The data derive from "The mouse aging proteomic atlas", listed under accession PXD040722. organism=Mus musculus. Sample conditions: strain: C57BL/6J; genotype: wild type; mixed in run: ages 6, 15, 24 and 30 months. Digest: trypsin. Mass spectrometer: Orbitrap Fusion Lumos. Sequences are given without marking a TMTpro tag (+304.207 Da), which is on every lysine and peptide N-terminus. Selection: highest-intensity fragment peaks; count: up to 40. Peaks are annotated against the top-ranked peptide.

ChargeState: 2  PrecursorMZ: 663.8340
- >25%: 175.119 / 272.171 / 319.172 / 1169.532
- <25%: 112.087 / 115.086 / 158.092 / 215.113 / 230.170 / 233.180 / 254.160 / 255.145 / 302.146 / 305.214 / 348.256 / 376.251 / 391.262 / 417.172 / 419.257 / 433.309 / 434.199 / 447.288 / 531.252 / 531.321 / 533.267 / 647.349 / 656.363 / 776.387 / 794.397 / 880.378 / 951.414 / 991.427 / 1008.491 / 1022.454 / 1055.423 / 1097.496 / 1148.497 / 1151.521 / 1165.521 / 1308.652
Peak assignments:
175.119	y1 +R
319.172	y3 +SG
434.199	y4 +D
533.267	y5 +V
880.378	y7 +W[Dioxidation]E
951.414	y8 +A
376.251	b1 +A
447.288	b2 +A
794.397	b4 +W[Dioxidation]E
1008.491	b6 +VD
158.092	y1-NH3
215.113	y2-NH3
302.146	y3-NH3
417.172	y4-NH3
647.349	b3-H2O
776.387	b4-H2O
348.256	a1
112.087	imm R-NH3
305.214	tag ion
Sequence: AAW[Dioxidation]EVDSGR - probable
Mods: dioxidation on W3
Calculated mass: 1325.6536 Da
Precursor error: -0.1 ppm
Share of listed intensity explained: 47%
Bond coverage: 6 of 8
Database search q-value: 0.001
Organism: Mus musculus
Neutral mass: 1325.653 Da